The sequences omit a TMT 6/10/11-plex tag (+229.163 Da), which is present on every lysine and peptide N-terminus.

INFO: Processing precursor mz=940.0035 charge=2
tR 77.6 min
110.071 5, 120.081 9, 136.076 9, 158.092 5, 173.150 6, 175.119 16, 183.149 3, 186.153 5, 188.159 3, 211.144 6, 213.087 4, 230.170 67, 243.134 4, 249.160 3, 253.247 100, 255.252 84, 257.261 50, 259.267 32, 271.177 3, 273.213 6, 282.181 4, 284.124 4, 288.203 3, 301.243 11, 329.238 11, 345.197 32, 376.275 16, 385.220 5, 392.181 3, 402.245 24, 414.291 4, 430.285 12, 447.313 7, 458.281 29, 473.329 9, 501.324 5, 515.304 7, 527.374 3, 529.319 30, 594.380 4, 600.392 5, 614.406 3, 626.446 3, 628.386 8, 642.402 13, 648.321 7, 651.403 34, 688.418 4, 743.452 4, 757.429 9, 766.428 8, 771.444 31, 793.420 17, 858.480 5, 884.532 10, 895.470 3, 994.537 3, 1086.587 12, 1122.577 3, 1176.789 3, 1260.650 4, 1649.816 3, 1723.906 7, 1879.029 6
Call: VEGLETLDYLDNLR
Estimated confidence: 99%
Modifications: only the fixed ones
Calculated monoisotopic mass: 1877.9937 Da
Precursor error: -0.7 ppm
Backbone bonds with an ion: 10 of 13
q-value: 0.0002
Source protein: glucose-6-phosphate 1-epimerase (KIW84_014049, A0A9D5GYM1)
Position in protein: 189-202
Stretches of unproven order: L7-D8, Y9-D11
Fragment annotation:
- 136.076: Y immonium
- 158.092: y1-NH3
- 175.119: y1
- 230.170: intact tag
- 271.177: y2-NH3
- 288.203: y2
- 301.243: a1
- 329.238: b1
- 385.220: y3-NH3
- 392.181: internal LDY
- 402.245: y3
- 430.285: a2
- 458.281: b2
- 515.304: b3
- 600.392: a4
- 628.386: b4
- 757.429: b5
- 793.420: y6
- 858.480: b6
- 1086.587: b8
- 1122.577: y9

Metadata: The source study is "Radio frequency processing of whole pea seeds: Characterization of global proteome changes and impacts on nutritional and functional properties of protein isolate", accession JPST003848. Taxonomy: Lathyrus oleraceus subsp. oleraceus. The enzyme used for digestion was trypsin. Note that the instrument was Q Exactive.